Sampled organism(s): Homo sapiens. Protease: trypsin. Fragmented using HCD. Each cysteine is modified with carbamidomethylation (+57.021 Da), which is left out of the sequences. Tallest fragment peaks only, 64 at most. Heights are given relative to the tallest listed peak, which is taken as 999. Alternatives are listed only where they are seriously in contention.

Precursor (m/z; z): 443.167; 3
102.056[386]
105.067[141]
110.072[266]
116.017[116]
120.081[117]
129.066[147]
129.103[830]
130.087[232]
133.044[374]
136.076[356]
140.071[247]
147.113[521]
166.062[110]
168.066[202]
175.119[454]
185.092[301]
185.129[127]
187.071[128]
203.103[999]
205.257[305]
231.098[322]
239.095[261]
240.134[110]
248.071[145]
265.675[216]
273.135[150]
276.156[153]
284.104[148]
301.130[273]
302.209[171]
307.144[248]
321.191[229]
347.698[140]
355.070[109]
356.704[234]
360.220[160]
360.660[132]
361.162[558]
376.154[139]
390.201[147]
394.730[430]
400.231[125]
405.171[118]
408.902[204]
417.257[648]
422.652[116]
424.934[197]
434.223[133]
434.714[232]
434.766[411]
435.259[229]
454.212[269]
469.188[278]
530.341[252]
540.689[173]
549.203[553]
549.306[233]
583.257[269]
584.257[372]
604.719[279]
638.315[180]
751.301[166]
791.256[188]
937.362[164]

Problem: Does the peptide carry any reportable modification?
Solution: None to report.

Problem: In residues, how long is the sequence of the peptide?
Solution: 10 residues.

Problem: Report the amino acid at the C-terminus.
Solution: Lysine (K)

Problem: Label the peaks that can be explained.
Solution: 147.11: y1 +K, 307.14: y2 +C, 454.21: y3 +F, 751.30: y5 +CH, 376.15: y5++, 937.36: y7 +GE, 469.19: y7++, 549.20: y8++ +C, 231.10: b2 +TE, 129.10: y1-H2O, 130.09: y1-NH3, 540.69: y8-NH3++, 604.72: y9-H2O++, 203.10: a2, 102.06: Imm-E, 110.07: Imm-H, 120.08: Imm-F, 133.04: Imm-C(cam)

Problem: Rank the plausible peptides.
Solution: TECGECHFCK
Certainty: high